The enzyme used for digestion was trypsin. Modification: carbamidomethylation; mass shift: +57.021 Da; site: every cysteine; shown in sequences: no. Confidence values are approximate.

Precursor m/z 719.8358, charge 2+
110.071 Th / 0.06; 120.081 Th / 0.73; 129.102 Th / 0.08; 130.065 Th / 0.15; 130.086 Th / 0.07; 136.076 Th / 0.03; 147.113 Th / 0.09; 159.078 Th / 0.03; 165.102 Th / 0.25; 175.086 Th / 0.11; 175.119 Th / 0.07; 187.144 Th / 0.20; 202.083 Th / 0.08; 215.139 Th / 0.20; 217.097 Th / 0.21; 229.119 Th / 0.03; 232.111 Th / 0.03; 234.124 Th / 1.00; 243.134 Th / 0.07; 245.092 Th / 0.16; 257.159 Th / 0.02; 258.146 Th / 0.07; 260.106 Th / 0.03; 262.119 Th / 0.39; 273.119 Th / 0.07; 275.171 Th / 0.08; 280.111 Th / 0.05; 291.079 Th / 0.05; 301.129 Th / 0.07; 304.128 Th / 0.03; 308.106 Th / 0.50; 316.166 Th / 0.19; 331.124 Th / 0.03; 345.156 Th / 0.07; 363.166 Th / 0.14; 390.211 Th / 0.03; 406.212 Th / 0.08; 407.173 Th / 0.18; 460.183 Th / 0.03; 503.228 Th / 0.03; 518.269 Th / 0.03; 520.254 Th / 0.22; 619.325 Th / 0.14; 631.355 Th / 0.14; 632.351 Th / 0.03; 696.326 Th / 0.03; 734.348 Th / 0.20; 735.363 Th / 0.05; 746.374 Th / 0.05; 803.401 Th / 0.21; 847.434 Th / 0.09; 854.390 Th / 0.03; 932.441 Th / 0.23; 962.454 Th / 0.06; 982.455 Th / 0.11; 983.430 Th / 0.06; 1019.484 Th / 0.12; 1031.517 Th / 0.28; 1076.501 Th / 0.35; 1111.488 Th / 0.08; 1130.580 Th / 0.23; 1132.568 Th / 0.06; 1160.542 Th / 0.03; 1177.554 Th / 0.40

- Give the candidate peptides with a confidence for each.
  {"NFTGGDLDVNMQK": "99%"}

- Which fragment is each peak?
  immonium F	120.081
y1-H2O	129.102
y1-NH3	130.086
y1	147.113
internal TG	159.078
internal DL	229.119
internal MQ-CO	232.111
a2	234.124
b2-NH3	245.092
y2-H2O	257.159
y2-NH3	258.146
internal MQ	260.106
b2	262.119
y2	275.171
internal TGGD	331.124
b3-H2O	345.156
b3	363.166
y3	406.212
b5-NH3	460.183
y4-NH3	503.228
y4	520.254
y5	619.325
y6	734.348
y7	847.434
y8	962.454
y9	1019.484
y10	1076.501
y11	1177.554

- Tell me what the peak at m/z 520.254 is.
  m/z 520.254 = y4; the last 4 residues (NMQK), charge 1+.

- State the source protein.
  Vacuolating cytotoxin autotransporter (vacA, Q48247, Helicobacter pylori), residues 150 to 162; it is shared, with other genes numbering 30.

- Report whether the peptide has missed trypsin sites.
  None.